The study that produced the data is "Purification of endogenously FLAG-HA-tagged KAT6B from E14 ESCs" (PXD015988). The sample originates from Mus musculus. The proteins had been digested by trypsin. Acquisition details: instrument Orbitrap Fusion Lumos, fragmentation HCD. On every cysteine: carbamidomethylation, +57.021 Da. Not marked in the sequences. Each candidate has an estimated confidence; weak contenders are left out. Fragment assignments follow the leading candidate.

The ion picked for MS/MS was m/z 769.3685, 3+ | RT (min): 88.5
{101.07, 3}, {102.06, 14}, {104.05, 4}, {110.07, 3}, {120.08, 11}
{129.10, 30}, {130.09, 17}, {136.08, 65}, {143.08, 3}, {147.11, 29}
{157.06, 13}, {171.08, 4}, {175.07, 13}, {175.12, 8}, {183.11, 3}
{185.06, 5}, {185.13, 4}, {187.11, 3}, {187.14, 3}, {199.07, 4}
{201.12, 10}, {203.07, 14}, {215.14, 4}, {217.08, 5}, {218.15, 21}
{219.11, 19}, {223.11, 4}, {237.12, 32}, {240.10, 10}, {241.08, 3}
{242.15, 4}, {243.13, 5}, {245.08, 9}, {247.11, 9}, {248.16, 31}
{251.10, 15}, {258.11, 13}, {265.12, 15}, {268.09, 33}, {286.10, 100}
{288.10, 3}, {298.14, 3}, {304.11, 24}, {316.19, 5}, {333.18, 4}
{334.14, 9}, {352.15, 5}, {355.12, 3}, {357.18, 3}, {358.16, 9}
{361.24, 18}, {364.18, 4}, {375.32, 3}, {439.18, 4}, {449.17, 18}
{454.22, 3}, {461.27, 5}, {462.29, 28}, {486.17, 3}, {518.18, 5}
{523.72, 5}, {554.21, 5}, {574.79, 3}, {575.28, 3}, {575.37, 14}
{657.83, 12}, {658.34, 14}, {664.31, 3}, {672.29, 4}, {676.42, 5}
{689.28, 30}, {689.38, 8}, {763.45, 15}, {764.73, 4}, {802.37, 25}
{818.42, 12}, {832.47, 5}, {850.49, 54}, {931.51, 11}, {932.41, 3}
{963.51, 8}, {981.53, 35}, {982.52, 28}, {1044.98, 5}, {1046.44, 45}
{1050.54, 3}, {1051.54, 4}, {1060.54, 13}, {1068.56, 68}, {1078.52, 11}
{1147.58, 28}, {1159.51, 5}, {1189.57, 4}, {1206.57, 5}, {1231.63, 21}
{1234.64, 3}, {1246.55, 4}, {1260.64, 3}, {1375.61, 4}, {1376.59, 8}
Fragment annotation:
- 102.06: imm E
- 129.10: y1-H2O+
- 130.09: y1-NH3+
- 147.11: y1+
- 201.12: y2-NH3+
- 218.15: y2+
- 333.18: y3+
- 358.16: int LED
- 461.27: y4+
- 523.72: b9++
- 689.28: b6+
- 689.38: y6+
- 802.37: b7+
- 818.42: y7+
- 931.51: y8+
- 1044.98: b18++
- 1046.44: b9+
- 1060.54: y9+
- 1147.58: y10+
- 1159.51: b10+
- 1246.55: b11+
- 1260.64: y11+
- 1375.61: b12+
Proposed peptides:
1. RNDSSELEDLSELEDLKDAK - confident
Modified residues: none | Share of listed intensity explained: 26% | From protein: SWI/SNF-related matrix-associated actin-dependent regulator of chromatin subfamily A containing DEAD/H box 1 (Smarcad1, Q04692) | Location: 141-160 | Taxon: Mus musculus
Probable second peptide in the scan: DSTYSMSSTLTLTK, 2+, precursor 767.87. Ions: b2+ 203.07, y2+ 248.16, b3+ 304.11, y3+ 361.24, y4+ 462.29, b5+ 554.21, y5+ 575.37, y6+ 676.42, y7+ 763.45, y9+ 981.53, y10+ 1068.56